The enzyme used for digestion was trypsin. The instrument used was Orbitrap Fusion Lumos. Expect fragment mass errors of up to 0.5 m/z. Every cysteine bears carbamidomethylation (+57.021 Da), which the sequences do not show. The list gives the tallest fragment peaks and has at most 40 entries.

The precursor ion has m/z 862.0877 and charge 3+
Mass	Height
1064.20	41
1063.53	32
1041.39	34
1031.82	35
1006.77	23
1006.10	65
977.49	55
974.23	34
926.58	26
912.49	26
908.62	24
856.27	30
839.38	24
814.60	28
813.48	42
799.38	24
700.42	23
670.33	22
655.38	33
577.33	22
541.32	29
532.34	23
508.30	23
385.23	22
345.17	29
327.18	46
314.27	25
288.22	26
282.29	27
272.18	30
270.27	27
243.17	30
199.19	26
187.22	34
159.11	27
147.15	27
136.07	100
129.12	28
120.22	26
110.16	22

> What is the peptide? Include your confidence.
EIQHFIAELADYLELENHM[+15.9949]PR
Est. probability: 0.99

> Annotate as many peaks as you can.
110.16 = imm H | 120.22 = imm F | 136.07 = imm Y | 243.17 = b2 | 272.18 = y2 | 508.30 = b4 | 541.32 = b9++ | 655.38 = b5 | 670.33 = y5 | 799.38 = y6 | 839.38 = b7 | 856.27 = precursor-H2O+++ | 912.49 = y7 | 1006.10 = b17-H2O++ | 1041.39 = y8

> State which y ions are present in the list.
y2, y5, y6, y7 and y8.

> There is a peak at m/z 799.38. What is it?
At m/z 799.38: y6, corresponding to the last 6 residues (ENHMPR), charge 1+.